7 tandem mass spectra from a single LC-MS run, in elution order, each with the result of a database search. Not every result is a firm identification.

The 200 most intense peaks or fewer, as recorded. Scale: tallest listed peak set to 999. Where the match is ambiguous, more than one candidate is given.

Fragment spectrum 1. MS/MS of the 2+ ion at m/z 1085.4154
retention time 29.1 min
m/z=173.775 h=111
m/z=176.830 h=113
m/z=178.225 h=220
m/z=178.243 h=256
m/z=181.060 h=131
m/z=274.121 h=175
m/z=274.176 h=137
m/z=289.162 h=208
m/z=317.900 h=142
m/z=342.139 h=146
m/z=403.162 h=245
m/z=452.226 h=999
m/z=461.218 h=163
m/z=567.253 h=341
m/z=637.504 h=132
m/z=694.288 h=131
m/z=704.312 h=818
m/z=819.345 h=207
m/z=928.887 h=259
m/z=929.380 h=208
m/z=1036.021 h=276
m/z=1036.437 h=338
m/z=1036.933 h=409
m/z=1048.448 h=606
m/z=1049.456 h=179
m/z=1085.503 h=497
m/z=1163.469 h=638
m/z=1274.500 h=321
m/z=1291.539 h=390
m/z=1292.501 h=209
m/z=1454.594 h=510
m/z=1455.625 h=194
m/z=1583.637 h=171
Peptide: SQGS[+79.9663]FEYQDTQDHDYGGR
Confidence: 90%
Other candidates: S[+79.9663]QGSFEYQDTQDHDYGGR - 10%
The doubt is over which residue is modified.
Monoisotopic mass: 2168.8073 Da; Explained intensity: 61%; Protein match: Protein bassoon (Bsn, O88737); Protein positions: 1233-1250
Assigned peaks for the leading candidate: 289.162 (y3), 342.139 (b4-H3PO4), 452.226 (y4), 567.253 (y5), 704.312 (y6), 819.345 (y7), 928.887 (y16-H3PO4++), 929.380 (y16-H3PO4++ isotope), 1048.448 (y9), 1049.456 (y9 isotope), 1163.469 (y10), 1274.500 (y11-NH3), 1291.539 (y11), 1454.594 (y12), 1583.637 (y13)

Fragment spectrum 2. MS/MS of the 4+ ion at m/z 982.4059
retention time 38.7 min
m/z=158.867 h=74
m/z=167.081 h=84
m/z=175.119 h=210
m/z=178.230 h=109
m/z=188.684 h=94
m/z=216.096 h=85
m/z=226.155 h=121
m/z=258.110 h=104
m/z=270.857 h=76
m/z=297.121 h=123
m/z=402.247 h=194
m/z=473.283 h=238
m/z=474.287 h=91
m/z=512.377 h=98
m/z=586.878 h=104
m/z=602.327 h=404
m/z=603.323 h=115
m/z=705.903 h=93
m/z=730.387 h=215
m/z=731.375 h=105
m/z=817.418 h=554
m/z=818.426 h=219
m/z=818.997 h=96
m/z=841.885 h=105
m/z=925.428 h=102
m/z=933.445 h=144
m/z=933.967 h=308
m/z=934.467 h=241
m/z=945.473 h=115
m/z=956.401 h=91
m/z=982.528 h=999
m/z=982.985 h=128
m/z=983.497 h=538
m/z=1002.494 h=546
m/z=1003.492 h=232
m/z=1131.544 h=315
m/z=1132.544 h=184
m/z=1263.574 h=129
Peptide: KPES[+79.9663]SKDSSEDES[+79.9663]GPEEKQTAEEMEGQSQEAGGLR
Confidence: 10%
Other candidates: KPESS[+79.9663]KDSSEDES[+79.9663]GPEEKQTAEEMEGQSQEAGGLR - 5%; KPES[+79.9663]SKDSS[+79.9663]EDESGPEEKQTAEEMEGQSQEAGGLR - 5%; KPESSKDS[+79.9663]SEDES[+79.9663]GPEEKQTAEEMEGQSQEAGGLR - 5%
The doubt is over which residue is modified.
Assigned peaks for the leading candidate: 175.119 (y1), 216.096 (QS internal), 226.155 (b2), 258.110 (QE internal), 402.247 (y4), 473.283 (y5), 474.287 (y5 isotope), 602.327 (y6), 730.387 (y7), 817.418 (y8), 818.426 (y8 isotope), 945.473 (y9), 1002.494 (y10), 1003.492 (y10 isotope), 1131.544 (y11), 1132.544 (y11 isotope)

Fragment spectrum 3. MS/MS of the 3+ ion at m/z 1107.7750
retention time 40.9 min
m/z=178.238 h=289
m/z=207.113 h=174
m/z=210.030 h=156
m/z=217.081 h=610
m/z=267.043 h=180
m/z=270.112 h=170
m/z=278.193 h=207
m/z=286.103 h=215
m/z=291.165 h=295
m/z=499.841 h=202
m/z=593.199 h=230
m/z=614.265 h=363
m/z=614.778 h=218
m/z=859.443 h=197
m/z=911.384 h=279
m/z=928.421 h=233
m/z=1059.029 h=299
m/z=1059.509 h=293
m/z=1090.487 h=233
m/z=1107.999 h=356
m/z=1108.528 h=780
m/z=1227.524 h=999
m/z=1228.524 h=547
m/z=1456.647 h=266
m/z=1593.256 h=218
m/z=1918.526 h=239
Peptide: unidentified

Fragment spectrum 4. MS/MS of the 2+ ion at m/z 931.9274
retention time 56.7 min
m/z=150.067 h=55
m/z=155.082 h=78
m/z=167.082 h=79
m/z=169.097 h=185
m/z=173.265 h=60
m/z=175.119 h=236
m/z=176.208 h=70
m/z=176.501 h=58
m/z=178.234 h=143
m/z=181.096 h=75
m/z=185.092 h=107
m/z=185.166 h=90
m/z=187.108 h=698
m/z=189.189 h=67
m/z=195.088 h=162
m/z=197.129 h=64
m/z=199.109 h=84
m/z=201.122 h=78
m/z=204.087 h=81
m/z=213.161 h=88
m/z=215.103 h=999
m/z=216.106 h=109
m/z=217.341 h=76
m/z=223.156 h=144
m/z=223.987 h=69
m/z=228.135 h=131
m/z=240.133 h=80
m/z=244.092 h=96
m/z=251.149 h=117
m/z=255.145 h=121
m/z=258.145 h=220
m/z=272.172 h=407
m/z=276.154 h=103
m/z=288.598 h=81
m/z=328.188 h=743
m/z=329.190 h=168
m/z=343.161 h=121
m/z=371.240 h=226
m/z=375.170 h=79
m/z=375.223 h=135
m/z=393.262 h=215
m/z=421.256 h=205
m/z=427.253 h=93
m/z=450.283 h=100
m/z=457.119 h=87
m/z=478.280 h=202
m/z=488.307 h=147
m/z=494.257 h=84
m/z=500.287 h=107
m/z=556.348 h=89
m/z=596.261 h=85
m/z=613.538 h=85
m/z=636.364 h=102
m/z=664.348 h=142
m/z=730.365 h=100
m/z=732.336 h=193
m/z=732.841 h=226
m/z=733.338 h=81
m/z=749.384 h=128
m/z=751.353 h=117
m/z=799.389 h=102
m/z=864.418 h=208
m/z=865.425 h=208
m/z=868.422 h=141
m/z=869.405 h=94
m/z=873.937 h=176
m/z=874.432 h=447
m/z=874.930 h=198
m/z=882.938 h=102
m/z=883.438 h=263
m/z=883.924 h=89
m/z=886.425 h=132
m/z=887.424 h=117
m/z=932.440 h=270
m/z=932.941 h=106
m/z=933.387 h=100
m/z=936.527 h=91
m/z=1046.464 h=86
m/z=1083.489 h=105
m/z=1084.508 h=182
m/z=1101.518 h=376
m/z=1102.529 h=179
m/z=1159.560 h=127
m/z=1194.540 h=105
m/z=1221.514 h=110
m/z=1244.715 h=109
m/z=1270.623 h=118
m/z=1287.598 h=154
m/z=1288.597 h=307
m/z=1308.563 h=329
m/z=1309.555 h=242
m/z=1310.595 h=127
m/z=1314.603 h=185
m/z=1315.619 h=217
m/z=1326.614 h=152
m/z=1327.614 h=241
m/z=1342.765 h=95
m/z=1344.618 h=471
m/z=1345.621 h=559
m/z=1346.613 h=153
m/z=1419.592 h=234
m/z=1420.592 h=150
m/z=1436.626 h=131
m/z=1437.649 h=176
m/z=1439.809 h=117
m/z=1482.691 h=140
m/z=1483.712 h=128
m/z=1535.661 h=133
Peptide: GLLHGWSQSS[+79.9663]TEEVPR
Confidence: 60%
Other candidates: GLLHGWSQS[+79.9663]STEEVPR - 30%; GLLHGWSQSST[+79.9663]EEVPR - 5%
The doubt is over which residue is modified.
Protein match: Sorbin and SH3 domain-containing protein 2 (Sorbs2, Q3UTJ2); Protein positions: 568-583
Assigned peaks for the leading candidate: 175.119 (y1), 255.145 (y2-NH3), 272.172 (y2), 371.240 (y3), 393.262 (a4), 421.256 (b4), 450.283 (a5), 478.280 (b5), 500.287 (y4), 636.364 (a6), 664.348 (b6), 730.365 (y6), 799.389 (y7-H3PO4), 882.938 (precursor-H3PO4++), 886.425 (y8-H3PO4), 887.424 (y8-H3PO4 isotope), 1101.518 (y10-H3PO4), 1102.529 (y10-H3PO4 isotope), 1287.598 (y11-H3PO4), 1344.618 (y12-H3PO4), 1345.621 (y12-H3PO4 isotope), 1346.613 (y12-H3PO4 2nd isotope)

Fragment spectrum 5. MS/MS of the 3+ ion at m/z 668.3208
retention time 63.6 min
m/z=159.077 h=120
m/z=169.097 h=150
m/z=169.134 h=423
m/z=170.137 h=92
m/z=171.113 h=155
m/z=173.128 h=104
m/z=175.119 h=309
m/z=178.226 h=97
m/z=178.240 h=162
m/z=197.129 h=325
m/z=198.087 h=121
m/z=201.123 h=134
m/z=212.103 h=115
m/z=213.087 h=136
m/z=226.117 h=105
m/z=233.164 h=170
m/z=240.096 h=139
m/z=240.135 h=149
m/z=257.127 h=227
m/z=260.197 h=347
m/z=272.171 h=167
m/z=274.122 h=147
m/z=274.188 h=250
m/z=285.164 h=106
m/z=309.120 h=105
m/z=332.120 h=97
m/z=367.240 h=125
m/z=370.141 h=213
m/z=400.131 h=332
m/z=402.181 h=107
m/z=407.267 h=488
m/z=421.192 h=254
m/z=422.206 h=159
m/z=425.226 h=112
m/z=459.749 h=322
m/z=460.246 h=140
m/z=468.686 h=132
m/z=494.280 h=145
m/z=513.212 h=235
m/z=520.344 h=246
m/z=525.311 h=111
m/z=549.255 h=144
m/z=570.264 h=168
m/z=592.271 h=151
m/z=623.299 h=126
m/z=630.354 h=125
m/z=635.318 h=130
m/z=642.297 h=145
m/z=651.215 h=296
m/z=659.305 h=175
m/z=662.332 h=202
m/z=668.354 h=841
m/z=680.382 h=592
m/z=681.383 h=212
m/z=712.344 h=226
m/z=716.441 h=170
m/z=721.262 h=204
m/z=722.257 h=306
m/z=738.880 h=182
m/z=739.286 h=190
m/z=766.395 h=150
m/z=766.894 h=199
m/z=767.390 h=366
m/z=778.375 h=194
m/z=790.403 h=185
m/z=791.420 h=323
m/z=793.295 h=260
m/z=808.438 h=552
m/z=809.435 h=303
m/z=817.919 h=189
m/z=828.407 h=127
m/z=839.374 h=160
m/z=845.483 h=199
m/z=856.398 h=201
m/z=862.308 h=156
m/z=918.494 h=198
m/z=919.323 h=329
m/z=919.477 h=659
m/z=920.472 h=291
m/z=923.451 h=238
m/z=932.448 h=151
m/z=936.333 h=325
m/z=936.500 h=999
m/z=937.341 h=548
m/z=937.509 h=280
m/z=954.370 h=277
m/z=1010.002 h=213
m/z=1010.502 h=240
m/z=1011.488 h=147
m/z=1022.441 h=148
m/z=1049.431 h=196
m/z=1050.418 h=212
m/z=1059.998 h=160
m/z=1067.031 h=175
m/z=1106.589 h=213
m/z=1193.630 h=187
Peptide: QRS[+79.9663]SEAASGIQQC[+57.0215]LFLK
Confidence: 55%
Other candidates: QRSS[+79.9663]EAASGIQQC[+57.0215]LFLK - 45%
The doubt is over which residue is modified.
Protein match: E3 ubiquitin-protein ligase TRIM32 (Trim32, Q8CH72); Protein positions: 345-361
Assigned peaks for the leading candidate: 159.077 (AS internal), 171.113 (GI internal), 257.127 (QQ internal), 260.197 (y2), 274.122 (C[+57.0215]L internal), 285.164 (b2), 370.141 (b6++), 402.181 (QC[+57.0215]L internal), 407.267 (y3), 421.192 (C[+57.0215]LF internal), 468.686 (b9-H2O++), 520.344 (y4), 570.264 (b5-H3PO4), 651.215 (b5-NH3), 680.382 (y5), 681.383 (y5 isotope), 712.344 (b7-H3PO4), 721.262 (b6-H2O), 722.257 (b6-NH3), 739.286 (b6), 767.390 (y14-H2O++), 791.420 (y6-NH3), 793.295 (b7-NH3), 808.438 (y6), 809.435 (y6 isotope), 856.398 (b9-H3PO4), 919.477 (y7-NH3), 936.500 (y7), 937.341 (b9-NH3), 937.509 (y7 isotope), 954.370 (b9), 1049.431 (b10-H2O), 1050.418 (b10-NH3), 1106.589 (y9), 1193.630 (y10)

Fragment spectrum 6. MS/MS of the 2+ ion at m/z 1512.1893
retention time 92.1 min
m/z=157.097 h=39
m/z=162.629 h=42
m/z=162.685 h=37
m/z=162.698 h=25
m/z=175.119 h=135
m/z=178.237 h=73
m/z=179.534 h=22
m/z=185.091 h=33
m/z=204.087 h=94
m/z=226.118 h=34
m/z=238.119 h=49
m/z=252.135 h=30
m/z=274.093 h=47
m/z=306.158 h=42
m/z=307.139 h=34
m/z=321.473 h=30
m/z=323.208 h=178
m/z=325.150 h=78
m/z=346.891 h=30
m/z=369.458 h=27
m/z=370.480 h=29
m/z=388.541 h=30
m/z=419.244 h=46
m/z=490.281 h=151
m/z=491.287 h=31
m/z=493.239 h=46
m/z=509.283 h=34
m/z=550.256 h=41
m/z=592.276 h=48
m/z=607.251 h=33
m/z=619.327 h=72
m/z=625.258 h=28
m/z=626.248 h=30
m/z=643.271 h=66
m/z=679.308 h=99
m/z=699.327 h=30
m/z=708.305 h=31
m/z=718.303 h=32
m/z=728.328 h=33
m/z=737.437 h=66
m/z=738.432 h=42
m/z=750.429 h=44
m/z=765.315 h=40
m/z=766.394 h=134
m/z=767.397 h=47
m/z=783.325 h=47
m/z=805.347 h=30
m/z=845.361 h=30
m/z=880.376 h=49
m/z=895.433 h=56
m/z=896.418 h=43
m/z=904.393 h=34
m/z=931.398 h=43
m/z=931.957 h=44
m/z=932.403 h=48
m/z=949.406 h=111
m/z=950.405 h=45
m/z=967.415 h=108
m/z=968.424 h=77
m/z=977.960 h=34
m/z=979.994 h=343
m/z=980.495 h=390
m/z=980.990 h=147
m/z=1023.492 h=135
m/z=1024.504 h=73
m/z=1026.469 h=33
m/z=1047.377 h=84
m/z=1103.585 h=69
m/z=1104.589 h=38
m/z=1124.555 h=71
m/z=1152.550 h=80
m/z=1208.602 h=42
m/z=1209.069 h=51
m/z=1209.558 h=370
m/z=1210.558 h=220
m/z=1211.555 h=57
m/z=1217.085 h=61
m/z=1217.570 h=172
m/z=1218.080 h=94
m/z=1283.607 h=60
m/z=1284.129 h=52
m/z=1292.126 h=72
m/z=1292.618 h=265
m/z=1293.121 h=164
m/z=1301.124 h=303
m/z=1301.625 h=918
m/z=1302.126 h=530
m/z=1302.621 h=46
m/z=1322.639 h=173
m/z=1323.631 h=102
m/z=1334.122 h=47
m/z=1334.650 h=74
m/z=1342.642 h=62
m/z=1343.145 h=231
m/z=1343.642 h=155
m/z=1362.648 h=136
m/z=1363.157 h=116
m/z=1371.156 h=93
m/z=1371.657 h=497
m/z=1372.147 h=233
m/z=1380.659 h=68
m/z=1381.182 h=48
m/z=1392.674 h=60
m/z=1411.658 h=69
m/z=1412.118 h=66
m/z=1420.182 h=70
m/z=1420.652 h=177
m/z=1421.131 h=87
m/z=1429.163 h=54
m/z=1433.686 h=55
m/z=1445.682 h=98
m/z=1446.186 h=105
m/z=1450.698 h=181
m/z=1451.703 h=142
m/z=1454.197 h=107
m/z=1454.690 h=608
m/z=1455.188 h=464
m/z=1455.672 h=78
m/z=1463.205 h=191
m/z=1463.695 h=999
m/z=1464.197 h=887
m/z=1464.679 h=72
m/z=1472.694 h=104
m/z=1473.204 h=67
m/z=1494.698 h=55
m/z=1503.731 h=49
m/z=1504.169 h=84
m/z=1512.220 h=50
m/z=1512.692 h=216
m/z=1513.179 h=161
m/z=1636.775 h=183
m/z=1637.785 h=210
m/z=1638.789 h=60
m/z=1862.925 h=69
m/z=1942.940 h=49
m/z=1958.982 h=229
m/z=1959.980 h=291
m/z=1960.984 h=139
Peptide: SPGT[+79.9663]PAGEGSGSPPKWQIGEQEFEALMR
Confidence: 85%
Other candidates: S[+79.9663]PGTPAGEGSGSPPKWQIGEQEFEALMR - 10%
The doubt is over which residue is modified.
Monoisotopic mass: 3022.3532 Da; Explained intensity: 46%; Protein match: Alpha-adducin (Add1, Q9QYC0); Protein positions: 355-382
Assigned peaks for the leading candidate: 157.097 (a2), 175.119 (y1), 185.091 (b2), 226.118 (PAG internal), 306.158 (y2), 323.208 (PPK internal), 325.150 (b4-H3PO4), 419.244 (y3), 490.281 (y4), 491.287 (y4 isotope), 493.239 (b6-H3PO4), 550.256 (b7-H3PO4), 619.327 (y5), 679.308 (b8-H3PO4), 750.429 (PPKWQI internal), 766.394 (y6), 767.397 (y6 isotope), 880.376 (b11-H3PO4), 895.433 (y7), 967.415 (b12-H3PO4), 968.424 (b12-H3PO4 isotope), 979.994 (y16++), 980.495 (y16++ isotope), 980.990 (y16++ 2nd isotope), 1023.492 (y8), 1047.377 (b12-H2O), 1209.558 (y10), 1210.558 (y10 isotope), 1211.555 (y10 2nd isotope), 1217.085 (y22++), 1292.126 (y24-H2O++), 1292.618 (y24-NH3++), 1293.121 (y24-NH3++ isotope), 1301.124 (y24++), 1301.625 (y24++ isotope), 1302.126 (y24++ 2nd isotope), 1302.621 (y24++ 3rd isotope), 1322.639 (y11), 1323.631 (y11 isotope), 1342.642 (y25-H3PO4++), 1371.156 (y26-H3PO4++), 1433.686 (y12-NH3), 1450.698 (y12), 1451.703 (y12 isotope), 1463.205 (precursor-H3PO4++), 1636.775 (y13), 1637.785 (y13 isotope), 1638.789 (y13 2nd isotope), 1958.982 (y16), 1959.980 (y16 isotope), 1960.984 (y16 2nd isotope)

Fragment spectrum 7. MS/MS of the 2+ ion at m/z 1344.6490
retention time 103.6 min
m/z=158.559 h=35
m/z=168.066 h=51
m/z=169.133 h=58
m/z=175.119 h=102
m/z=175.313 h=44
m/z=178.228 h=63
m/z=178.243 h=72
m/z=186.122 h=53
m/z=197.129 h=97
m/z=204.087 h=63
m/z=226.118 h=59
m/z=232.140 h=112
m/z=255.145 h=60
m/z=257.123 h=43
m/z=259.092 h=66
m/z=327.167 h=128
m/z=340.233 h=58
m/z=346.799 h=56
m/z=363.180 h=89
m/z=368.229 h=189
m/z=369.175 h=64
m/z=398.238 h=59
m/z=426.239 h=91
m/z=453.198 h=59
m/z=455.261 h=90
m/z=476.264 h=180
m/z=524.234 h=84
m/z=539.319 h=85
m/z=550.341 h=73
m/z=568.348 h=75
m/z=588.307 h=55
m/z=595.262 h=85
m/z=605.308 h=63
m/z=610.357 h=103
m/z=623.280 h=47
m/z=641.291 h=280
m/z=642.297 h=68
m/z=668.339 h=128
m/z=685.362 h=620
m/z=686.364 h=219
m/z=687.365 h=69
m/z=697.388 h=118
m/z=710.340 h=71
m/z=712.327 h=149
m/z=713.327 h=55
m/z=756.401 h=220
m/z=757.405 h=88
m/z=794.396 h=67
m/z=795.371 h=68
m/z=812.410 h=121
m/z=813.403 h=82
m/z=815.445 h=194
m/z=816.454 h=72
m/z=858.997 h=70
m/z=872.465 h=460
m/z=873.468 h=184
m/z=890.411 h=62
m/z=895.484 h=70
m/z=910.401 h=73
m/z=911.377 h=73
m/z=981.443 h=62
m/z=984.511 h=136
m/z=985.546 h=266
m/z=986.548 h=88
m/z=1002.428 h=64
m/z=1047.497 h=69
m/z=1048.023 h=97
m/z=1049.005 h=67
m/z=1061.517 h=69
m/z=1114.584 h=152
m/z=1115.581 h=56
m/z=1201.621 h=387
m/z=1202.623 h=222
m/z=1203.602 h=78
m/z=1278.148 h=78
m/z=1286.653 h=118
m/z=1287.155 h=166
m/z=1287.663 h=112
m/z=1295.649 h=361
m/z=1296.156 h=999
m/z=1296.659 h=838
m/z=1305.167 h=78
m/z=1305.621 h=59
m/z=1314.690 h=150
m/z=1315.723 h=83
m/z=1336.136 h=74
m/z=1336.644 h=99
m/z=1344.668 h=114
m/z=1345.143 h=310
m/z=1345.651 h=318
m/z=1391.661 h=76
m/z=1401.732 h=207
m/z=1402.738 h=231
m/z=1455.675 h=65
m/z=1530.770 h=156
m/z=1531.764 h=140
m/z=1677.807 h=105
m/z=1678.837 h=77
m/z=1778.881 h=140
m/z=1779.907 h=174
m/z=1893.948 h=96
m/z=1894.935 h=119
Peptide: KGSLS[+79.9663]IEDTFESISELGPLELMGR
Confidence: 55%
Other candidates: KGS[+79.9663]LSIEDTFESISELGPLELMGR - 45%
The doubt is over which residue is modified.
Protein match: Synaptotagmin-12 (Syt12, Q920N7); Protein positions: 95-118
Assigned peaks for the leading candidate: 175.119 (y1), 186.122 (b2), 232.140 (y2), 255.145 (b3-H2O), 363.180 (y3), 368.229 (b4-H2O), 455.261 (b5-H3PO4), 476.264 (y4), 568.348 (b6-H3PO4), 605.308 (y5), 697.388 (b7-H3PO4), 795.371 (b7), 812.410 (b8-H3PO4), 815.445 (y7), 816.454 (y7 isotope), 872.465 (y8), 873.468 (y8 isotope), 910.401 (b8), 985.546 (y9), 986.548 (y9 isotope), 1114.584 (y10), 1115.581 (y10 isotope), 1201.621 (y11), 1202.623 (y11 isotope), 1295.649 (precursor-H3PO4++), 1296.156 (precursor-H3PO4++ isotope), 1296.659 (precursor-H3PO4++ 2nd isotope), 1314.690 (y12), 1336.136 (precursor-NH3++), 1336.644 (precursor-NH3++ isotope), 1401.732 (y13), 1402.738 (y13 isotope), 1530.770 (y14), 1531.764 (y14 isotope), 1778.881 (y16), 1893.948 (y17), 1894.935 (y17 isotope)

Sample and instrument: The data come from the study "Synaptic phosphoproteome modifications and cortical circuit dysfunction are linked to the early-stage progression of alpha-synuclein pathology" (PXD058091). The sample material stems from Mus musculus. Experimental condition: strain: C57; material: sensorimotor cortex homogenate; treatment: monomeric alpha-synuclein (control); time: 3 months post-injection; extract: phosphopeptide enrichment (PolyMAC). The protease used was trypsin. Acquisition: HCD on Orbitrap Fusion Lumos.